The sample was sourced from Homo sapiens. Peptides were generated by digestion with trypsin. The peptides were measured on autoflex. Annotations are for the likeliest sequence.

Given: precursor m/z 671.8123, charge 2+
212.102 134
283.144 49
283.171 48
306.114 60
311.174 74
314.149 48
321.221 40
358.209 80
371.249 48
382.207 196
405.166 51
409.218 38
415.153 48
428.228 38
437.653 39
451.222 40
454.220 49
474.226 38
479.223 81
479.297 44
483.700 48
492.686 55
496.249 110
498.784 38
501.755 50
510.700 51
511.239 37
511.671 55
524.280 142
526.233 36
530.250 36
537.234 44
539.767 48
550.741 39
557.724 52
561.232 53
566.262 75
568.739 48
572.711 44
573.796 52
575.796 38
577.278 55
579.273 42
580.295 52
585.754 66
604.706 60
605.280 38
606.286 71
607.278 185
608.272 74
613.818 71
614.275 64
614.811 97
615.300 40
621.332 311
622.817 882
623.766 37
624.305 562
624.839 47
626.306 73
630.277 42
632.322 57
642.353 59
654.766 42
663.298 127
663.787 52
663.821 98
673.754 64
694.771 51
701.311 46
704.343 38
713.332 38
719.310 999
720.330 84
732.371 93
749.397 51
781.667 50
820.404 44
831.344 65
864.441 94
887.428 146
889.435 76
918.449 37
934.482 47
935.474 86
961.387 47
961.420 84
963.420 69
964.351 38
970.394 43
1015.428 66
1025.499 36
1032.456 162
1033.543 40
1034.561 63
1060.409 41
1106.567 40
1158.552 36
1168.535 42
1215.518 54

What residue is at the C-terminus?
Lysine, symbol K.

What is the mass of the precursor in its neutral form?
The neutral mass is 1341.610 Da, from (m/z − 1.00728) × 2.

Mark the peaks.
212.102 = b2; 311.174 = b3; 358.209 = y4; 382.207 = b4; 479.223 = b5-NH3; 496.249 = b5; 524.280 = y6-H3PO4; 566.262 = y11²⁺; 607.278 = b6-NH3; 614.275 = y12-H2O²⁺; 621.332 = y7-H3PO4; 622.817 = precursor-H3PO4²⁺; 624.305 = b6; 663.298 = precursor-NH3²⁺; 701.311 = y7-H2O; 704.343 = b7-NH3; 719.310 = y7; 749.397 = y8-H3PO4; 887.428 = b9-H3PO4; 934.482 = y10-H3PO4; 961.420 = y9; 1015.428 = y10-NH3; 1032.456 = y10; 1033.543 = y11-H3PO4

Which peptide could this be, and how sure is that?
PNVANQPPS(+79.97)PGGK
ID confidence: 99%

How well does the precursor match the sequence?
Referenced to the computed m/z of 671.8112, the error is +1.7 ppm.

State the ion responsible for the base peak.
The ion observed at m/z 719.310 is y7. It represents the last 7 residues (PPSPGGK), charge 1+.

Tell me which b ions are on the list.
b2, b3, b4, b5 and b6.

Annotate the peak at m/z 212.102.
m/z 212.102 corresponds to b2, i.e. the first 2 residues (PN), charge 1+.